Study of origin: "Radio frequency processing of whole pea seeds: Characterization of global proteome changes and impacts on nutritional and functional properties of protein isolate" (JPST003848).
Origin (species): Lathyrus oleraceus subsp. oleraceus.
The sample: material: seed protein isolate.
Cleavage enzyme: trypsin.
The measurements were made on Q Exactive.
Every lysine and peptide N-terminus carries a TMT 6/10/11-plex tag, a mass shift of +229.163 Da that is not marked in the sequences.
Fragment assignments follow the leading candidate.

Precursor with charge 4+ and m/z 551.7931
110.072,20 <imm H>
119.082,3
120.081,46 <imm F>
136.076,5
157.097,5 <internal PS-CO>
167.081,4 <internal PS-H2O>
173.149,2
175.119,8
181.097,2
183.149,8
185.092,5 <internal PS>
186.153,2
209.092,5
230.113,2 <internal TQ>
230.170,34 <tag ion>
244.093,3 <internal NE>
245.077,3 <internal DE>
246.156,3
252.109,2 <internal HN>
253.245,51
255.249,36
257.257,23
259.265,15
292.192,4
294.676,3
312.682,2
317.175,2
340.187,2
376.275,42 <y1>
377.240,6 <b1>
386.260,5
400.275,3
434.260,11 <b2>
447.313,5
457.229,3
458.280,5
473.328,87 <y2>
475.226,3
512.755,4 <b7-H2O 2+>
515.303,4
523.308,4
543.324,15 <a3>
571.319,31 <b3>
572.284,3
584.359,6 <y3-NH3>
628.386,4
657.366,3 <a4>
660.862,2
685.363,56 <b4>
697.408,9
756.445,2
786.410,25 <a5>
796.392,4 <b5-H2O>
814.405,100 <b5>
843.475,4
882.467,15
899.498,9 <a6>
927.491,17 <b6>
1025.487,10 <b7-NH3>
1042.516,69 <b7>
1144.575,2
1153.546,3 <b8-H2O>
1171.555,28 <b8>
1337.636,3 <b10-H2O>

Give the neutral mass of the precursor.
2203.143 Da [(m/z − 1.00728) × 4].

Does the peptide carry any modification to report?
Negative.

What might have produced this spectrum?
{"FGHNEIDEPSFTQPK": "99%"}